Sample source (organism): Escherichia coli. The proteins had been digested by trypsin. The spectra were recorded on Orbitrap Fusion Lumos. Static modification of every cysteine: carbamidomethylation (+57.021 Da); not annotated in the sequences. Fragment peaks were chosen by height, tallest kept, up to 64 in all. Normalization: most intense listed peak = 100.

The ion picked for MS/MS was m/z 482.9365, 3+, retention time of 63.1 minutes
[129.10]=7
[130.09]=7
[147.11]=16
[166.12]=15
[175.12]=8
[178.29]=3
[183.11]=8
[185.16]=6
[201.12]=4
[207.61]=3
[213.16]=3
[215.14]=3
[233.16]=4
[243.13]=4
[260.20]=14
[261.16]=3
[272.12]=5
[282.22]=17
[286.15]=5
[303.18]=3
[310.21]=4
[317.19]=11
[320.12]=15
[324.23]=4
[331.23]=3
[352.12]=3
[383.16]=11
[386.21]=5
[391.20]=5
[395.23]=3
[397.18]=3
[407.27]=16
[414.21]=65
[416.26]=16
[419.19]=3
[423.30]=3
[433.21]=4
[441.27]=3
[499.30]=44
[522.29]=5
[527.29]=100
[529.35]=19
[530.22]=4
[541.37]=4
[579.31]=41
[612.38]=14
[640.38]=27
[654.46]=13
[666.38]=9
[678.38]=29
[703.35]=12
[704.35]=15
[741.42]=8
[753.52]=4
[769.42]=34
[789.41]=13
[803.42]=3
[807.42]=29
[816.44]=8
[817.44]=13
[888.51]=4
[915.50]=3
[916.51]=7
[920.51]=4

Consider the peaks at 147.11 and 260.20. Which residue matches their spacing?
The gap comes to 113.09. The residue that fits is leucine or isoleucine (L/I), residue mass 113.08.

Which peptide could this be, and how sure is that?
REQLLEVGDFLK
Match confidence: 0.99

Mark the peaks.
147.11: y1 | 260.20: y2 | 407.27: y3 | 522.29: y4 | 579.31: y5 | 678.38: y6 | 807.42: y7 | 920.51: y8 | 286.15: b2 | 414.21: b3 | 207.61: b3++ | 527.29: b4 | 640.38: b5 | 769.42: b6 | 129.10: y1-H2O | 130.09: y1-NH3 | 789.41: y7-H2O | 397.18: b3-NH3 | 386.21: a3 | 499.30: a4 | 612.38: a5 | 741.42: a6 | 215.14: internal-LE-CO | 233.16: internal-FL-CO | 243.13: internal-LE | 261.16: internal-FL | 272.12: internal-VGD | 320.12: internal-GDF | 419.19: internal-VGDF | 433.21: internal-GDFL